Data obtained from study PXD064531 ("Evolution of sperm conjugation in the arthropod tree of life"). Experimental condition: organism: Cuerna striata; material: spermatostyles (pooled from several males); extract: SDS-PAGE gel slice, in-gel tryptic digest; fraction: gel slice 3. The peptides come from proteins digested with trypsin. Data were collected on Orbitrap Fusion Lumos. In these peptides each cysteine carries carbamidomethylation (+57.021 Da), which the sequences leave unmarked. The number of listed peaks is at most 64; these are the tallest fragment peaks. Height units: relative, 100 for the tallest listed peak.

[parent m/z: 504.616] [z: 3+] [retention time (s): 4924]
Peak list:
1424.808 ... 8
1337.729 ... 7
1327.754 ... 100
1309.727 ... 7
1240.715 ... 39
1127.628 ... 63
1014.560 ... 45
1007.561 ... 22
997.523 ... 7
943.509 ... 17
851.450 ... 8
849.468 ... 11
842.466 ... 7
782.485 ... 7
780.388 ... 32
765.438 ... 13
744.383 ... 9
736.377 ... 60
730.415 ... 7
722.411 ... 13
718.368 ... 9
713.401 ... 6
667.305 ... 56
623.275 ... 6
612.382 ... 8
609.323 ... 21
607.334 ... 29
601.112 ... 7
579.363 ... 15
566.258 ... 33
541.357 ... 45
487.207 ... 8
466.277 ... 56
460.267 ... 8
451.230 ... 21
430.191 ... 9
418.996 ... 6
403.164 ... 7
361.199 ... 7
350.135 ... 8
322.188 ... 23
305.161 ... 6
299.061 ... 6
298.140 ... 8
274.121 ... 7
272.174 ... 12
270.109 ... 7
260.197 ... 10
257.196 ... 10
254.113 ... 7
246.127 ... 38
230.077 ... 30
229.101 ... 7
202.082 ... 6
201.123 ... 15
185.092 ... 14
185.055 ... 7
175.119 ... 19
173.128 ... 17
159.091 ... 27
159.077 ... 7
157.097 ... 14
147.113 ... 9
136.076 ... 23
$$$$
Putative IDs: {"SPSLLATWDLRPR": 0.99}
PTMs: none
Calculated mass: 1510.8256 Da
Cleavages seen: 10 of 12
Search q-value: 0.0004
Neutral mass: 1510.826 Da
Residues whose order the peaks leave open: W8-D9, L10-R11
Peak assignments: a2 (157.097); Imm-W (159.091); y1 (175.119); b2 (185.092); b3-H2O (254.113); y2 (272.174); internal TWD (403.164); y4 (541.357); y6 (842.466); y7 (943.509); y8-NH3 (997.523); y8 (1014.560); y9 (1127.628); y10 (1240.715); y11-H2O (1309.727); y11 (1327.754); b12 (1337.729); y12 (1424.808)